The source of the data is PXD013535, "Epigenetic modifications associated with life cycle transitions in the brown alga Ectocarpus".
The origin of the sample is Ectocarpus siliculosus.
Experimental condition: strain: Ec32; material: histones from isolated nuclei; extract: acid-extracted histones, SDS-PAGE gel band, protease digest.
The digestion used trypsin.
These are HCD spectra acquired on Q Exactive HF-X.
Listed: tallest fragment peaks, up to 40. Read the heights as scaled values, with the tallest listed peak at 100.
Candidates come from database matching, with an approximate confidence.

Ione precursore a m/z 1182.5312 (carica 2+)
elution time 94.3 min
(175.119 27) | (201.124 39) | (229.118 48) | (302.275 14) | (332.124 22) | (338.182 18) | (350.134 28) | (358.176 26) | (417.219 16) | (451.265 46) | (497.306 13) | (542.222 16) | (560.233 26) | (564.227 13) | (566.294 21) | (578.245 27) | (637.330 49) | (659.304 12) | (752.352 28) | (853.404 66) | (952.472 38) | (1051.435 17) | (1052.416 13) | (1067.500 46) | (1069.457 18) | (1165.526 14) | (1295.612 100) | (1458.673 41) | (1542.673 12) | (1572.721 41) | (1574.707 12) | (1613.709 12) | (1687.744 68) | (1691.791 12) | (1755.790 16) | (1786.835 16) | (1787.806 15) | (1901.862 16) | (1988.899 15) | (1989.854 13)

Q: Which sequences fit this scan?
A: EVFSDVDNYIDDVTDADLYR, high, 99%

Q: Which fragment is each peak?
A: 175.119 y1, 338.182 y2, 451.265 y3, 566.294 y4, 637.330 y5, 752.352 y6, 853.404 y7, 952.472 y8, 1067.500 y9, 1295.612 y11, 1458.673 y12, 1572.721 y13, 1687.744 y14, 229.118 b2, 578.245 b5, 358.176 b3-H2O, 560.233 b5-H2O, 659.304 b6-H2O, 1051.435 b9-H2O, 1052.416 b9-NH3, 201.124 a2, 332.124 int FSD-H2O, 350.134 int FSD

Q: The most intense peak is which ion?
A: m/z 1295.612 is due to y11, that is, the last 11 residues (IDDVTDADLYR), charge 1+.

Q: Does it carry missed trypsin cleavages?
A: None were missed.

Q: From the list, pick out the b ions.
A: b2 and b5.

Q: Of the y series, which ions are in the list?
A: y1, y2, y3, y4, y5, y6, y7, y8, y9, y11, y12, y13 and y14.